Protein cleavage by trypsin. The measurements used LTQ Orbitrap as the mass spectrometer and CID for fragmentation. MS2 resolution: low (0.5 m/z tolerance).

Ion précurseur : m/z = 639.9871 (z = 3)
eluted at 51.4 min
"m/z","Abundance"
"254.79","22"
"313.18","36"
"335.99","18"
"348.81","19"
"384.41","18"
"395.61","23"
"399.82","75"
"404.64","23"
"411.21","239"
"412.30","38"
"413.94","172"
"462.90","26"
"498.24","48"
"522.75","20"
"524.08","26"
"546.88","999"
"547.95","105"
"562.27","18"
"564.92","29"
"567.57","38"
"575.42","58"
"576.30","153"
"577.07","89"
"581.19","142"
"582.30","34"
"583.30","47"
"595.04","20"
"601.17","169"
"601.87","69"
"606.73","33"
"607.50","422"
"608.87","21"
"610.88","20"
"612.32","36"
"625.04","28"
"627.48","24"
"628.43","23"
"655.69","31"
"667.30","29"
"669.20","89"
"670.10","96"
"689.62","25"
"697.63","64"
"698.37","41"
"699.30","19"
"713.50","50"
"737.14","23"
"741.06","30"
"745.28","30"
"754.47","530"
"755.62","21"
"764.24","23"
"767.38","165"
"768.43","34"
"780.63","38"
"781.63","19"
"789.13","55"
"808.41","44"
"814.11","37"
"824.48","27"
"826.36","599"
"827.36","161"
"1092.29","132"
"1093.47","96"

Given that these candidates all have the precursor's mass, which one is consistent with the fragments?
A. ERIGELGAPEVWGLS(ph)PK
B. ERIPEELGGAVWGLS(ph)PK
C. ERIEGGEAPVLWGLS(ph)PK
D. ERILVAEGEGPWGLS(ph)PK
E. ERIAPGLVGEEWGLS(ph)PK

A, which is ERIGELGAPEVWGLS(ph)PK. How many b and y ions match? 18 for A, 13 for B, 10 for C, 9 for D and 11 for E.

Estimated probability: 99%
Peaks accounted for: y3-H3PO4 313.18; y3 411.21; y3 isotope 412.30; b8++ 413.94; y4 524.08; y9++ 546.88; b11++ 576.30; y5 581.19; prec-H3PO4+++ 607.50; y12++ 667.30; b12++ or y6-H3PO4 669.20; b6 698.37; b6 isotope 699.30; b14++ 754.47; y6 767.38; b15-H3PO4++ 789.13; b8 826.36; b8 isotope 827.36; y9 1092.29; y9 isotope 1093.47